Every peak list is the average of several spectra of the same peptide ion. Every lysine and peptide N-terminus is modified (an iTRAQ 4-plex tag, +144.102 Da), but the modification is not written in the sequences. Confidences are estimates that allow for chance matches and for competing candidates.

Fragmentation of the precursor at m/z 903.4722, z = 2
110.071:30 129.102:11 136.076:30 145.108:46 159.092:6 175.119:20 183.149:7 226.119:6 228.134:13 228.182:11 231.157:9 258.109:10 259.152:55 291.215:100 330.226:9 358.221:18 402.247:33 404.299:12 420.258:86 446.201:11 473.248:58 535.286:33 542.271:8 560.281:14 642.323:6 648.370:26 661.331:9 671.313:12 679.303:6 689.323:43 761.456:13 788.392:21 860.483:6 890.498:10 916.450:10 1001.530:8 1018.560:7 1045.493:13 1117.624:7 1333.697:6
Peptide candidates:
1) NVDSEVQEIIDEK, 99%
Modified residues: only the fixed ones
Chemical formula: C71[13C]6H128N18[15N]2O29
Share of listed intensity explained: 81%
Fragment matches: y1 291.215, y2 420.258, b3 473.248, b1 259.152, tag ion 145.108, b5 689.323, y2-H2O 402.247, y3 535.286, y4 648.370, b6 788.392, b2 358.221, b4 560.281, y5 761.456, b8 1045.493, internal-VQ 228.134, b5-H2O 671.313, internal-QE 258.109, y6 890.498, b7 916.450, a1 231.157, a5 661.331, a2 330.226, b4-H2O 542.271, y7-NH3 1001.530, y7 1018.560, y8 1117.624, y10 1333.697

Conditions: The biological material was derived from Plasmodium falciparum. Precursors were fragmented using HCD.